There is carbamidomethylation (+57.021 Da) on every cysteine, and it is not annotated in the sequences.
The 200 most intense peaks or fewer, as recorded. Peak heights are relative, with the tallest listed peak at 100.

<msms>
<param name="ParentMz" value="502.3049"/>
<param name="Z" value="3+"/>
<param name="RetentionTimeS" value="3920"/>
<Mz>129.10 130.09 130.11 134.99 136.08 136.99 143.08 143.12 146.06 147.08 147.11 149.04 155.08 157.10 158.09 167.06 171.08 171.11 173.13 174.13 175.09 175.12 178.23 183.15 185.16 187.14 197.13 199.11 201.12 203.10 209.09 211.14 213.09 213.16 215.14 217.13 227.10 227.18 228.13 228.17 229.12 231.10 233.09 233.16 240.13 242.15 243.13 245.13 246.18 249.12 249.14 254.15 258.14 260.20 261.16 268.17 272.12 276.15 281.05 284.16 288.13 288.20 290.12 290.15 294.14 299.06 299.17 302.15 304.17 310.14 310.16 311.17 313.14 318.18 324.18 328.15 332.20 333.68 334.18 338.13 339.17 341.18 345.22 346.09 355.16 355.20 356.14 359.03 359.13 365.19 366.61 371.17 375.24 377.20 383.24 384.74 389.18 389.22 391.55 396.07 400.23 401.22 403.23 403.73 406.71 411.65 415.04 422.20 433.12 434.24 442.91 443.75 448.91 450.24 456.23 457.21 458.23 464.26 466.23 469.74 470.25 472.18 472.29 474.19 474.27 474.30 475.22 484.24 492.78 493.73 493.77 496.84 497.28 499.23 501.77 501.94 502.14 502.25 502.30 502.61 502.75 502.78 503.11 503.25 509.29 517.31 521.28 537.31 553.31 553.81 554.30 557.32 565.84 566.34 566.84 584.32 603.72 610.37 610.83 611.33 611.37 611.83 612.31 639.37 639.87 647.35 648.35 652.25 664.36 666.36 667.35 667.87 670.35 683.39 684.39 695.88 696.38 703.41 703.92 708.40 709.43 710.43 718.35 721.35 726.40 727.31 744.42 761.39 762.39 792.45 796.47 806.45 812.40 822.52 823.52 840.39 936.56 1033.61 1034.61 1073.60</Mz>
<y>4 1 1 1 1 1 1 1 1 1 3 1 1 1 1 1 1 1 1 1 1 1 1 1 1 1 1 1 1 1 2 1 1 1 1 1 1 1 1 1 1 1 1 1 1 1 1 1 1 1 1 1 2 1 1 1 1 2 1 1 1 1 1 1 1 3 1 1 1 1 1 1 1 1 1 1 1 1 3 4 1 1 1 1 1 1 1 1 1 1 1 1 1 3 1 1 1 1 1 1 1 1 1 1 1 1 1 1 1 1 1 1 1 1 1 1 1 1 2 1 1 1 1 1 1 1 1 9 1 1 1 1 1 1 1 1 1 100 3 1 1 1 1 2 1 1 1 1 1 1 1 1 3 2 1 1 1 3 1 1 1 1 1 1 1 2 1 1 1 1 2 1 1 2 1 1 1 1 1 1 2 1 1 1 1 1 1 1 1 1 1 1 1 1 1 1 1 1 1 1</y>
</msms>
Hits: {"VKFPPNIVNIHVK": "95%"}
Modified residues: none; Chemical formula: C72H117N19O16; Precursor mass error: +0.2 ppm; Explained intensity: 14%; Cleavages seen: 11 of 12; Protein: Latent-transforming growth factor beta-binding protein 1 (LTBP1, Q14766)
Annotated peaks: y1 147.11; y2 246.18; y3 383.24; y5 610.37; y6 709.43; y7 822.52; y8 936.56; y9 1033.61; y9^2+ 517.31; y10^2+ 565.84; y11^2+ 639.37; y12^2+ 703.41; b2 228.17; b3 375.24; b4 472.29; b6 683.39; b7 796.47; y1-H2O 129.10; y1-NH3 130.09; y10-NH3^2+ 557.32; b2-NH3 211.14; b4-NH3^2+ 228.13; b6-NH3 666.36; b6-NH3^2+ 333.68; NIH internal 365.19; FPPN internal 456.23; VNIH internal 464.26; y1-H2O 13C 130.11; y10^2+ 13C 566.34; y10^2+ 13C2 566.84; y5 13C 611.37; y11^2+ 13C 639.87; b6 13C 684.39; y12^2+ 13C 703.92; y6 13C 710.43; y9 13C 1034.61

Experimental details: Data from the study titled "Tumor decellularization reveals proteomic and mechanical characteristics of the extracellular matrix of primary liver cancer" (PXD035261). Material from Homo sapiens was analysed. The peptides come from proteins digested with trypsin. Measured on Orbitrap Fusion Lumos (HCD).